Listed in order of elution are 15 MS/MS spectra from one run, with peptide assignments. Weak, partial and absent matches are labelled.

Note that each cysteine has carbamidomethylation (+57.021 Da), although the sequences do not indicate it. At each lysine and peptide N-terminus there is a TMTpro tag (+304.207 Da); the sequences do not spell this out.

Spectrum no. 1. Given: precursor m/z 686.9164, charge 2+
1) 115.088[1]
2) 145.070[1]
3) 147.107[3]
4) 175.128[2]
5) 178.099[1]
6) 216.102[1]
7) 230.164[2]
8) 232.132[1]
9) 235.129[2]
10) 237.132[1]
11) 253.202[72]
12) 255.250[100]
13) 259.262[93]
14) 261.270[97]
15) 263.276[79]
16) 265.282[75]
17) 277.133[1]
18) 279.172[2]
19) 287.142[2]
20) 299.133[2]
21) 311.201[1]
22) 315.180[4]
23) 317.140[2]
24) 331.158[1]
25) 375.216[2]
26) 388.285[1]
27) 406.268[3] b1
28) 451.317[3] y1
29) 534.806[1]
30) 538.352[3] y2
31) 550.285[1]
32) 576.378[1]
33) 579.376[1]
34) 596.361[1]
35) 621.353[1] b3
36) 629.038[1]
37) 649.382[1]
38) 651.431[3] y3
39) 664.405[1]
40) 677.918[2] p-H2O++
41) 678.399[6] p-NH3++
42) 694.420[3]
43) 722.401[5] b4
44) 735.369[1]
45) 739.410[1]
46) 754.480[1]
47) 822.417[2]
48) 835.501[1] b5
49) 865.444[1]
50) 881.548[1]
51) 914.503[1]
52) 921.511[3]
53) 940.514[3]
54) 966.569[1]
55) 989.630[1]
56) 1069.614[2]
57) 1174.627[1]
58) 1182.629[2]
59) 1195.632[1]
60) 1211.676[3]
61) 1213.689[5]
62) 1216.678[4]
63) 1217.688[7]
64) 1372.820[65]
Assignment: TSQTLSK [fairly confident]
Bonds covered: 5 of 6 | Residues the ladder does not order: S2-Q3

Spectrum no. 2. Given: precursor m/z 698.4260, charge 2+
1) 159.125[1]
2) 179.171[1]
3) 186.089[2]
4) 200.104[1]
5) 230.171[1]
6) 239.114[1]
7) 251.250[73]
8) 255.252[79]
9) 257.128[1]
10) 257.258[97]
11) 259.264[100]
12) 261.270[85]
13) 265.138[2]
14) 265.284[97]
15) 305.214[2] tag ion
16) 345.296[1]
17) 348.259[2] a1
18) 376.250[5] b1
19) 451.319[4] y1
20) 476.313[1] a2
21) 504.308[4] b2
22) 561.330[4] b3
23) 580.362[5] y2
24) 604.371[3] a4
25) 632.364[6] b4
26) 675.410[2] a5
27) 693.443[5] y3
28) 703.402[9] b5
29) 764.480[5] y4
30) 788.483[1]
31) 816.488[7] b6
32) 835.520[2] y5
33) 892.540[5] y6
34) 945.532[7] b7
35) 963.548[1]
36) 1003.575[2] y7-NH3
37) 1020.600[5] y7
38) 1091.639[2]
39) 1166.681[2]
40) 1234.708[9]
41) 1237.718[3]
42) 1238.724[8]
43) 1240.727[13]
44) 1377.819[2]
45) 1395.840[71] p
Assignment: AQGAALEK [fairly confident]
Bonds covered: 7 of 7 | Protein: Malate dehydrogenase (Mdh1, G3HDQ2) | Residues the ladder does not order: none

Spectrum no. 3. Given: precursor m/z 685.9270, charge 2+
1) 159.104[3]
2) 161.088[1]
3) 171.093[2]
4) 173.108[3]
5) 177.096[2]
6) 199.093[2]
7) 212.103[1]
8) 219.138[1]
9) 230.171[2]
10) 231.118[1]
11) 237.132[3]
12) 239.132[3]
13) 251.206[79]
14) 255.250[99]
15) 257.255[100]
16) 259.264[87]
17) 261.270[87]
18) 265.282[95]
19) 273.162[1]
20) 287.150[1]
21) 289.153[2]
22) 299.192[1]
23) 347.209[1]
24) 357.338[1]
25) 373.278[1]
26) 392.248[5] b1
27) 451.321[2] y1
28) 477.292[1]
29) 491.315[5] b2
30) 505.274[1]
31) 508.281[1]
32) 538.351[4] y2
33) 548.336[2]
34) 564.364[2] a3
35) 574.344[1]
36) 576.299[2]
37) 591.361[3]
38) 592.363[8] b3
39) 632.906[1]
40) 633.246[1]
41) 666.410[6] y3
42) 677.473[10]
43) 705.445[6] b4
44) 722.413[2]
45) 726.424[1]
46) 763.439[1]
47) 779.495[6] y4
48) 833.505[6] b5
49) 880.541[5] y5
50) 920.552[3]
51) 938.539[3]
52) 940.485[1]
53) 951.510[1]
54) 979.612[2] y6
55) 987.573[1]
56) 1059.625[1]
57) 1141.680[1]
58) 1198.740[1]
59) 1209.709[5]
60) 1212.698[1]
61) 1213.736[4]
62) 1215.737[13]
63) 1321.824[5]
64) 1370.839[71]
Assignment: SVTIQSK [fairly confident]
Bonds covered: 6 of 6 | Protein: Small ribosomal subunit protein uS9m (Mrps9, G3H5N7) | Residues the ladder does not order: none

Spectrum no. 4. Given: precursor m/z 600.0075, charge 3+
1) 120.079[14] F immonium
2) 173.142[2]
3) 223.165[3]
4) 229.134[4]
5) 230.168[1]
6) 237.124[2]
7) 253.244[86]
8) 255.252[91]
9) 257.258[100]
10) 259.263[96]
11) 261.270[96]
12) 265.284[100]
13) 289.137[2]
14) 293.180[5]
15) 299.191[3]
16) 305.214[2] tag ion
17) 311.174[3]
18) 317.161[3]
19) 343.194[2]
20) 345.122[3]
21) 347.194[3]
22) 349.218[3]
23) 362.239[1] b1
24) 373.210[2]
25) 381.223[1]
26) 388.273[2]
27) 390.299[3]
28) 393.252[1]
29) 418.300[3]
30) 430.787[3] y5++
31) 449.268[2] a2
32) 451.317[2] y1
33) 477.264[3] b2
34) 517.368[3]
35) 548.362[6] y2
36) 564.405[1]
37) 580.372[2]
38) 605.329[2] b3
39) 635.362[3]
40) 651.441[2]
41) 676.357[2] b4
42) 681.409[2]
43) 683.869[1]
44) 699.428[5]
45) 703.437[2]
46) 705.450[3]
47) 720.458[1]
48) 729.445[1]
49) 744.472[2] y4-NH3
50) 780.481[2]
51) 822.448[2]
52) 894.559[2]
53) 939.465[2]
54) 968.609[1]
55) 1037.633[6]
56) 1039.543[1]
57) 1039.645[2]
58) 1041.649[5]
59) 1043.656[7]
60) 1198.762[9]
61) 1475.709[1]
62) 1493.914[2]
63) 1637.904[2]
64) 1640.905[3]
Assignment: GDQAFDVGRPK [fairly confident]
Bonds covered: 7 of 10 | Residues the ladder does not order: F5-D6, V7-R9

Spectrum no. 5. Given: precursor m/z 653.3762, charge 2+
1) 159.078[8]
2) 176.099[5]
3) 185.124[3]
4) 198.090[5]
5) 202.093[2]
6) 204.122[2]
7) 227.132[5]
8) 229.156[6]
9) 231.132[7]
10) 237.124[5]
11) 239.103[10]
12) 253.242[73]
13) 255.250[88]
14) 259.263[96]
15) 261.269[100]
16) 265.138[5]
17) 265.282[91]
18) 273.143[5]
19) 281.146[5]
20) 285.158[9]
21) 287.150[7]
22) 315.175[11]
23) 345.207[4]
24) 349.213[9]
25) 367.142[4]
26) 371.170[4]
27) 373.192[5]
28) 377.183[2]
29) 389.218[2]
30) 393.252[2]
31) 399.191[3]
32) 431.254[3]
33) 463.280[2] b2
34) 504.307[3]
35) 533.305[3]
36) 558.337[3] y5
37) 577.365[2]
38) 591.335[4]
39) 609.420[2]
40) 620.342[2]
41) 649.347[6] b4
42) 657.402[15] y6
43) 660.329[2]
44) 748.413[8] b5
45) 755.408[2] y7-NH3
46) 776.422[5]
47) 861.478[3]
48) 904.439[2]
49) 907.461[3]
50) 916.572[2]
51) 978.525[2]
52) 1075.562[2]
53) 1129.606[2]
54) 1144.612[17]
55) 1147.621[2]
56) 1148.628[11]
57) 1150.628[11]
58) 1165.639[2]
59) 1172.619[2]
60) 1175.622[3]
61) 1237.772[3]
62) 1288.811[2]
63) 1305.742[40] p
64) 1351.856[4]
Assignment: SAADVIAQAR [fairly confident]
Bonds covered: 3 of 9 | Protein: Dihydropyrimidinase-related protein 2 (Dpysl2, A0A9J7HDF5) | Residues the ladder does not order: S1-A2, A3-D4, I6-R10

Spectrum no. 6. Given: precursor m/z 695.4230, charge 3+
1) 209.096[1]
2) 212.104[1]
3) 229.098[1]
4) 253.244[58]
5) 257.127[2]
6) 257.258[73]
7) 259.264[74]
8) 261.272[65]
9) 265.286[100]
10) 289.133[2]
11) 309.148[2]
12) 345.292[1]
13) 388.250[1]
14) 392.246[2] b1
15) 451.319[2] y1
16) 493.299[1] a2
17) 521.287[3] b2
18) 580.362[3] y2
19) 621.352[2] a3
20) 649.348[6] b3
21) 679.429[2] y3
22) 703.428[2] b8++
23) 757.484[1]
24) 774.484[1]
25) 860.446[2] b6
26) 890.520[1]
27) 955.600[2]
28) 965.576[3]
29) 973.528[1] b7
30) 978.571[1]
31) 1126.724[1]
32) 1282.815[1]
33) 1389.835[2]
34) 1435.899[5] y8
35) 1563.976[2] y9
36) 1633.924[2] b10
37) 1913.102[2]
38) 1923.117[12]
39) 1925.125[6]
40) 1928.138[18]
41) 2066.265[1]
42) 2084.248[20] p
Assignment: SEQPGGLKVEK [fairly confident]
Bonds covered: 8 of 10 | Protein: Cathepsin D (Ctsd, G3I4W7) | Residues the ladder does not order: P4-G6

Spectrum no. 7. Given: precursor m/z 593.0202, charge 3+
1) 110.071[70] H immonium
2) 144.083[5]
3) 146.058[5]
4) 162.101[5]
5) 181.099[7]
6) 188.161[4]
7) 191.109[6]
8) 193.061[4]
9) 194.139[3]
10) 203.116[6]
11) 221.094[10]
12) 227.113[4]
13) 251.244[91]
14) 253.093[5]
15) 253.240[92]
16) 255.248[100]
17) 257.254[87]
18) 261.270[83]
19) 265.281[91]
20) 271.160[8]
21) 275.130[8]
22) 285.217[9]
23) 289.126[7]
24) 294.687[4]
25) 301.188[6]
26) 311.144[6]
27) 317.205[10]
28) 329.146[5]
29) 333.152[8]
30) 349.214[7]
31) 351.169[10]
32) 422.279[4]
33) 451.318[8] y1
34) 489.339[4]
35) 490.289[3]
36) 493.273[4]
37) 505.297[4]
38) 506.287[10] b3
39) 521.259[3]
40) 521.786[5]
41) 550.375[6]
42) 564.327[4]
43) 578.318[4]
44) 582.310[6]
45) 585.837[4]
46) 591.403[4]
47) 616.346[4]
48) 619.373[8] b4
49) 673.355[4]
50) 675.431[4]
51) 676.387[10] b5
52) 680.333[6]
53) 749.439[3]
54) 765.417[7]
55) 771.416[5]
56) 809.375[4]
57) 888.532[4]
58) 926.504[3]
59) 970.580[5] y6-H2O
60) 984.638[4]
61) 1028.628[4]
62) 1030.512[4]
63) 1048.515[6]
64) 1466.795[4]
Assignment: GSGIGLHDVSVK [fairly confident]
Bonds covered: 4 of 11 | Residues the ladder does not order: G1-G3, L6-V11

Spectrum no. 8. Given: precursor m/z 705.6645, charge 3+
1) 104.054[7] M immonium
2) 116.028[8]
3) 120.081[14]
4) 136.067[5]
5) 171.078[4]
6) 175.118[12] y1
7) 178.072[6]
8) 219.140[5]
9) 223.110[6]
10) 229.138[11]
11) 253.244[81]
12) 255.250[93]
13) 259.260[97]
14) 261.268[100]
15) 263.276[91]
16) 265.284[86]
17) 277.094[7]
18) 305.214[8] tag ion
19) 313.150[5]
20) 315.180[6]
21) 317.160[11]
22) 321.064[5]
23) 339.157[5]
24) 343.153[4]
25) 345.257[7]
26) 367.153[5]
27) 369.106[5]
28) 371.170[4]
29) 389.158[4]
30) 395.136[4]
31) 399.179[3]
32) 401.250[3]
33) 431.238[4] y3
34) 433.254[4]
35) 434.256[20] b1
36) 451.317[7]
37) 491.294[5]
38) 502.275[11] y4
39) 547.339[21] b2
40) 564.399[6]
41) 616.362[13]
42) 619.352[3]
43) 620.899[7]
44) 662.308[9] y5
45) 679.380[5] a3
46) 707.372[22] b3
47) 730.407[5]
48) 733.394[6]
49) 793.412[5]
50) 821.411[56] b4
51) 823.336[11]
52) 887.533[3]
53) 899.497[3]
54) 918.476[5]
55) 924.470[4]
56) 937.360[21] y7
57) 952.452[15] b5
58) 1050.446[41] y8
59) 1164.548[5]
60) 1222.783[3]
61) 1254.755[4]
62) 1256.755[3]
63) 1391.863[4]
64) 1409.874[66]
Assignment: ELCNMILDCCAQQR [confident]
Bonds covered: 11 of 13 | Protein: Pre-mRNA-splicing factor CWC22 homolog (Cwc22, A0A8C2MGD7) | Residues the ladder does not order: D8-C9

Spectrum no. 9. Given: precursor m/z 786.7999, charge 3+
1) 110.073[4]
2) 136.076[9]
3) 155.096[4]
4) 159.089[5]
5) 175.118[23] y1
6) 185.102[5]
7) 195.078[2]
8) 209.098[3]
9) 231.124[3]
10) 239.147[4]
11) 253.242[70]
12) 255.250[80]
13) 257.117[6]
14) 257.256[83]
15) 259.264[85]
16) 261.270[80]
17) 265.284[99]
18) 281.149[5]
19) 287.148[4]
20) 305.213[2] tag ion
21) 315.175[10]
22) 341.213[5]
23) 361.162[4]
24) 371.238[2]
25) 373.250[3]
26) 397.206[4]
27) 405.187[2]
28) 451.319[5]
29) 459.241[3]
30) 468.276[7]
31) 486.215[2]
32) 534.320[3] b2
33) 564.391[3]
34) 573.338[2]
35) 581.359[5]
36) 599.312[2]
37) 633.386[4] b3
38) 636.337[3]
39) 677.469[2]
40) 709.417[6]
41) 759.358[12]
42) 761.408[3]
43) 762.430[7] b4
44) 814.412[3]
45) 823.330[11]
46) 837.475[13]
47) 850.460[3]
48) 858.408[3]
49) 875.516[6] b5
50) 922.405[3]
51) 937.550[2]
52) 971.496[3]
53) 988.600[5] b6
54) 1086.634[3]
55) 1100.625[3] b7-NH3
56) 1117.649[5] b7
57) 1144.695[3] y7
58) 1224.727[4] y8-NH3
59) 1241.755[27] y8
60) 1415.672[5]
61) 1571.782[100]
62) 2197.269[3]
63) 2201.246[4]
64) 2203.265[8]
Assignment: TQVELLEPPTPELKR [fairly confident]
Bonds covered: 8 of 14 | Protein: Glycogen [starch] synthase (Gys1, A0A061I228) | Residues the ladder does not order: T1-Q2, P9-K14

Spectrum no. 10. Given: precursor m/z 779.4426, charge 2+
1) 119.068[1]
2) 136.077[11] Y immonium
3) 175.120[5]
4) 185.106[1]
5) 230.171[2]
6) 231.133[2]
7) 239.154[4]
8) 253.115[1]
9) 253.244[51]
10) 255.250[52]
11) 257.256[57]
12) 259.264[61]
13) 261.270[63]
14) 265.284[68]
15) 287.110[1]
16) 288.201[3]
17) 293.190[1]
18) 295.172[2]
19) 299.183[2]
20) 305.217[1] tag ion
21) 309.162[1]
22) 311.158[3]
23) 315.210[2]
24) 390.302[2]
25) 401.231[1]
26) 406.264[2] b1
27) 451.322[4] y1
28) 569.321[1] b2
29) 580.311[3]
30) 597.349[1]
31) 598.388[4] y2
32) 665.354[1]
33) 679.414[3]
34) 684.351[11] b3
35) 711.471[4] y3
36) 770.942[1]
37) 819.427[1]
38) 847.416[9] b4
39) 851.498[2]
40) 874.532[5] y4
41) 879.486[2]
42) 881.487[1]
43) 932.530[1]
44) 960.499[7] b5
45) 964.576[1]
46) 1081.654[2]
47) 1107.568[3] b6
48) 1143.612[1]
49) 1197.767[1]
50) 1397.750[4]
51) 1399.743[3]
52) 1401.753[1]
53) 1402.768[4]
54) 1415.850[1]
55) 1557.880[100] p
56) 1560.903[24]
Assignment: TYDYLFK [fairly confident]
Bonds covered: 6 of 6 | Residues the ladder does not order: none

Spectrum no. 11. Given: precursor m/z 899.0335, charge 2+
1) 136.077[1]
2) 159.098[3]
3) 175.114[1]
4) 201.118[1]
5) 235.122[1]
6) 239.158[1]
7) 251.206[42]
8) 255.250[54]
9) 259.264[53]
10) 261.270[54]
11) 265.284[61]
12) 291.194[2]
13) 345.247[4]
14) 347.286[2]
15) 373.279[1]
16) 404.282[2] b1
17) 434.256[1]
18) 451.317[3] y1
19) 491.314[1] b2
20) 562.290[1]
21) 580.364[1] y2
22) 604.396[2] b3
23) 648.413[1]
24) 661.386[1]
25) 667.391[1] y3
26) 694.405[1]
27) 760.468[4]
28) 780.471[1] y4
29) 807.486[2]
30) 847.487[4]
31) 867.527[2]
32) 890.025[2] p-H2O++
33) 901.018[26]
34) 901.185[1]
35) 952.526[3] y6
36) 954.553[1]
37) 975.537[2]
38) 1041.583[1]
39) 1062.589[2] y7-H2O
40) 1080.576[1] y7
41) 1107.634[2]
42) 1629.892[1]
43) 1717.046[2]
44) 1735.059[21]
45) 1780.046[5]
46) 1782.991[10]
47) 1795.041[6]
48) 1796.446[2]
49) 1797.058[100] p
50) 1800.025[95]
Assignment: VSLLQGDLSEK [fairly confident]
Bonds covered: 9 of 10 | Protein: ELKS/RAB6-interacting/CAST family member 1 (Erc1, A0A8C2LJ59) | Residues the ladder does not order: G6-D7

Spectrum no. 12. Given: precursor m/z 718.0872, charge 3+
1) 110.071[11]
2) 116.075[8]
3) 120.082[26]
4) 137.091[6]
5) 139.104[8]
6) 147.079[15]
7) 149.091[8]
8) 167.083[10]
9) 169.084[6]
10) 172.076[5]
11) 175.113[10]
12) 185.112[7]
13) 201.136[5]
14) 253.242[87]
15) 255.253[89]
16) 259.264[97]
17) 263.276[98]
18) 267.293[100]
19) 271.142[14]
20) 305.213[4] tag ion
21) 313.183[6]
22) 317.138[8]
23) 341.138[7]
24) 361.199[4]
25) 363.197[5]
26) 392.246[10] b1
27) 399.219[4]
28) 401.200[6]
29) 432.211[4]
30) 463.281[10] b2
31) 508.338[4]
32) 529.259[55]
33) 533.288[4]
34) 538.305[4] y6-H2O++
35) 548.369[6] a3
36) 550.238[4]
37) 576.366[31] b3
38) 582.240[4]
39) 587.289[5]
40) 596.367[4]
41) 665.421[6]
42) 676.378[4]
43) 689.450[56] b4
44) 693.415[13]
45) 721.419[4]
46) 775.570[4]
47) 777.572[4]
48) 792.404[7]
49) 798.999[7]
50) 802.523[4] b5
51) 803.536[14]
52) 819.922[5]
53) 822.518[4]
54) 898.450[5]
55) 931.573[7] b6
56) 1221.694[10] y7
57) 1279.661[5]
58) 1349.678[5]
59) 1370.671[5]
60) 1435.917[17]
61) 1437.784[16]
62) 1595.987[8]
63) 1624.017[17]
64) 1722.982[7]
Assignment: SALIIEQRELEDK [fairly confident]
Bonds covered: 6 of 12 | Residues the ladder does not order: Q7-K13

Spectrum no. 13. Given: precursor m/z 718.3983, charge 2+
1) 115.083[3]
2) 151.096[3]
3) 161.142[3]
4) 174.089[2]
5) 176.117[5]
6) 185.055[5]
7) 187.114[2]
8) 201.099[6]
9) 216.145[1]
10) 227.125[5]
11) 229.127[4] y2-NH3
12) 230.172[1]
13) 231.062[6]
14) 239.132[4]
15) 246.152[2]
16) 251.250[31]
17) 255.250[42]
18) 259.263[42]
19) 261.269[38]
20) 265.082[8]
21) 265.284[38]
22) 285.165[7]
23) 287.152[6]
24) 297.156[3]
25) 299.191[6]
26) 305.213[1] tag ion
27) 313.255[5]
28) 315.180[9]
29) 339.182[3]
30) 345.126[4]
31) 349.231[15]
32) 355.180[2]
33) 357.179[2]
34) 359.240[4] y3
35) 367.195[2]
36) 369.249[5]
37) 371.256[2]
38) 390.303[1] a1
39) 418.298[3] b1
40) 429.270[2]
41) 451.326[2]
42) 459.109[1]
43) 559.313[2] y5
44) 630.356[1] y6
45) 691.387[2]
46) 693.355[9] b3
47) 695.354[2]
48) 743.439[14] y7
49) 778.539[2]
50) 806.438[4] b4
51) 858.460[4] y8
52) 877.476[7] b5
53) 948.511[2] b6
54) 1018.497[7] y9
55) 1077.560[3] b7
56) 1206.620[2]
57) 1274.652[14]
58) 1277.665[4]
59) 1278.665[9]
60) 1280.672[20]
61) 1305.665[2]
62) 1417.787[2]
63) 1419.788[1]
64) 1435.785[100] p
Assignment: ICDIAAELAR [fairly confident]
Bonds covered: 7 of 9 | Residues the ladder does not order: L8-R10

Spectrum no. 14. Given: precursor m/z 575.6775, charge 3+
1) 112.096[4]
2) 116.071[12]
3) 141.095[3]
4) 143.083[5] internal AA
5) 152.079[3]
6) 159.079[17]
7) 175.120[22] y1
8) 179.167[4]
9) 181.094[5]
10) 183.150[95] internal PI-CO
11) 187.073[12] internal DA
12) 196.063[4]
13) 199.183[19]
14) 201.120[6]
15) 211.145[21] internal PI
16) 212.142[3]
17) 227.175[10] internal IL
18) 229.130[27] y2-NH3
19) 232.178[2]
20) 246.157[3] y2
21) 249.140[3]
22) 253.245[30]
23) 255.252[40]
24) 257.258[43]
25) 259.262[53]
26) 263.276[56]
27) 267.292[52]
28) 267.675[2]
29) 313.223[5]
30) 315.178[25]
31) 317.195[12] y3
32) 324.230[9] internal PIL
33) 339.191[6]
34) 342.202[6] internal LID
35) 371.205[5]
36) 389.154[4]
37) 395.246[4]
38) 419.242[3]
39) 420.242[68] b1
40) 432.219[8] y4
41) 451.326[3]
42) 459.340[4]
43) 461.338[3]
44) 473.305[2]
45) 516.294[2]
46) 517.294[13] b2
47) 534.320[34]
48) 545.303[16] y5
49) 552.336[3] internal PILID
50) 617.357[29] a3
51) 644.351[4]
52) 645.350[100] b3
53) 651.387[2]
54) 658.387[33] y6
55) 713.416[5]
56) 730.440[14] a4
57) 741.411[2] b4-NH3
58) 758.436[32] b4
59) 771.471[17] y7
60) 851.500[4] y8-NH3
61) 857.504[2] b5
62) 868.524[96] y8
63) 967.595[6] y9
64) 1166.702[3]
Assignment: DPQLVPILIDAAR [confident]
Bonds covered: 12 of 12 | Residues the ladder does not order: none

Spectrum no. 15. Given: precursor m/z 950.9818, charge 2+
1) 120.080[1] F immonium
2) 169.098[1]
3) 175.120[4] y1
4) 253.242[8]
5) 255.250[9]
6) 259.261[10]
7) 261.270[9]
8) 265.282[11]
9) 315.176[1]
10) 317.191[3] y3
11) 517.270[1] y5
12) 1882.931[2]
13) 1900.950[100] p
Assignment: TGSLCWFLDEAAAR [tentative]

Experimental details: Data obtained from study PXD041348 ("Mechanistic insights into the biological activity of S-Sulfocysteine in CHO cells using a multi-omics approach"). The sample comes from Cricetulus griseus. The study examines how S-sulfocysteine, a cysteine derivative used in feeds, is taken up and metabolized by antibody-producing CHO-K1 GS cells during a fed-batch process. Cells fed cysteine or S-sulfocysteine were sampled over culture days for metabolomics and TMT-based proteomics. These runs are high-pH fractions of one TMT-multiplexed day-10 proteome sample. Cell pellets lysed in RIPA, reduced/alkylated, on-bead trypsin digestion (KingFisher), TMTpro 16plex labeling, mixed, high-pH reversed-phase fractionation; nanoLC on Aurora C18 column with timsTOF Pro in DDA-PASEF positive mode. Recorded for this sample: run type: fraction series; strain: CHO-K1 GS; material: cells; extract: tryptic peptides, high pH reversed-phase fraction; fraction: fraction 3. Proteolysis: trypsin. The instrument was timsTOF Pro.